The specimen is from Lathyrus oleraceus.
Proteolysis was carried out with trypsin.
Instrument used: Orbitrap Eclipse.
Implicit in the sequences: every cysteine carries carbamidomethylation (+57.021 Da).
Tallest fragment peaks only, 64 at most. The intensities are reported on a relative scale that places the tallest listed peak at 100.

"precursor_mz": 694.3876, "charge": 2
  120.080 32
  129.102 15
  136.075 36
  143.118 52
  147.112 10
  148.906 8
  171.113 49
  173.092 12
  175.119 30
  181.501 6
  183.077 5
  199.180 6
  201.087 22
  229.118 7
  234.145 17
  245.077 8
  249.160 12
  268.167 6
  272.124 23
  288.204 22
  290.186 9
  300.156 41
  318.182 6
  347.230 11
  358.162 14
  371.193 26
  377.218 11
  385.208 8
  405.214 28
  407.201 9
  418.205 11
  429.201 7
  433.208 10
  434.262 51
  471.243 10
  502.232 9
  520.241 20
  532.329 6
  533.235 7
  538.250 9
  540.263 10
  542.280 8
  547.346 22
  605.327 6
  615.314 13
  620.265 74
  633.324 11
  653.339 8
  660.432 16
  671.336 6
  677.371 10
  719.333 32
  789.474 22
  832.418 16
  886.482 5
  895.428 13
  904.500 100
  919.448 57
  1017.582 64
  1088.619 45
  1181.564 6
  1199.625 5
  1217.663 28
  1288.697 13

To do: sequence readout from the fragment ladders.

The 2+ precursor at m/z 694.3876 corresponds to a neutral mass of 1386.761 Da.

y series, C-terminal end first, starting from the mass of water plus a proton (19.018):
y1 147.112: +128.094 = K
y2 234.145: +87.033 = S
y3 347.230: +113.085 = L/I
y4 434.262: +87.032 = S
y5 547.346: +113.084 = L/I
y6 660.432: +113.086 = L/I
y7 789.474: +129.042 = E
y8 904.500: +115.026 = D
y9 1017.582: +113.082 = L/I
y10 1088.619: +71.037 = A
y11 1217.663: +129.044 = E
y12 1288.697: +71.034 = A
Last y ion to MH+: 99.07 = V

With a proton (1.007) as the starting point, the b ladder from the N-terminus reads:
b2 171.113: +170.106 = a mass that would fit A + V, or G + L/I
b3 300.156: +129.043 = E
b4 371.193: +71.037 = A

With a calculated mass of 1386.761 Da, VAEAIDELISLSK is the matched peptide. Caveat: nothing in these steps tells L from I.

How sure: 0.99
Matched peaks:
129.102	y1-H2O+
143.118	a2+
147.112	y1+
171.113	b2+
173.092	int(AE-CO)
183.077	int(AE-H2O)
201.087	int(AE)
229.118	int(ID)
234.145	y2+
245.077	int(DE)
272.124	int(AEA)
300.156	b3+
347.230	y3+
358.162	int(IDE)
371.193	b4+
385.208	int(AEAI)
429.201	int(EAID)
434.262	y4+
471.243	int(IDEL)
547.346	y5+
660.432	y6+
789.474	y7+
886.482	y8-H2O+
904.500	y8+
1017.582	y9+
1088.619	y10+
1217.663	y11+
1288.697	y12+